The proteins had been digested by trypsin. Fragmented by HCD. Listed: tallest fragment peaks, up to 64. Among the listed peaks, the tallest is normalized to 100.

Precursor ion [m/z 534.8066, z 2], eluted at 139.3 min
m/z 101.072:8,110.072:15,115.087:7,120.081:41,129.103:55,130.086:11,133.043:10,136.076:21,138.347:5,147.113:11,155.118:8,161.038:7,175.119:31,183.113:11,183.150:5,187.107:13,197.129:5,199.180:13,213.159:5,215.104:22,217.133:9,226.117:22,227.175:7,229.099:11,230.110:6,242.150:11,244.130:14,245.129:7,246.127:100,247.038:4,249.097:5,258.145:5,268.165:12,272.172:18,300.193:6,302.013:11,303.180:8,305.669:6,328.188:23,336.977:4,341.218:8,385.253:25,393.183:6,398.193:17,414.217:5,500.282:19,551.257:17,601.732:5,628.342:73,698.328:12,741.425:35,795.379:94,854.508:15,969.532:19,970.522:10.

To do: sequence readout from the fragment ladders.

For precursor m/z 534.8066 and charge 2+: neutral mass 1067.599 Da.

y ladder from the C-terminus, baseline water + proton = 19.018:
y1 175.119: +156.101 = R
y2 272.172: +97.053 = P
y3 385.253: +113.081 = L/I
y4 500.282: +115.029 = D
y5 628.342: +128.060 = Q
y6 741.425: +113.083 = L/I
y7 854.508: +113.083 = L/I
y8 969.532: +115.024 = D
End of the y ladder to MH+: 99.07 = V

b ladder, starting at 1.007 for a proton, read from the N-terminus:
b2 215.104: +214.097 = a gap, perhaps D + V
b3 328.188: +113.084 = L/I

VDLIQDLPR, calculated mass 1067.598 Da, is the peptide that was matched. The steps do not tell L from I, so the letters chosen there are not shown by the ladders.

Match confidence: confident, 99%
Fragment annotation: {"imm(Q)": 101.072, "y1": 175.119, "a2": 187.107, "b2": 215.104, "y2": 272.172, "a3": 300.193, "y5-H2O(2+)": 305.669, "b3": 328.188, "y3": 385.253, "y4": 500.282, "y5": 628.342, "y6": 741.425, "y7": 854.508, "y8": 969.532}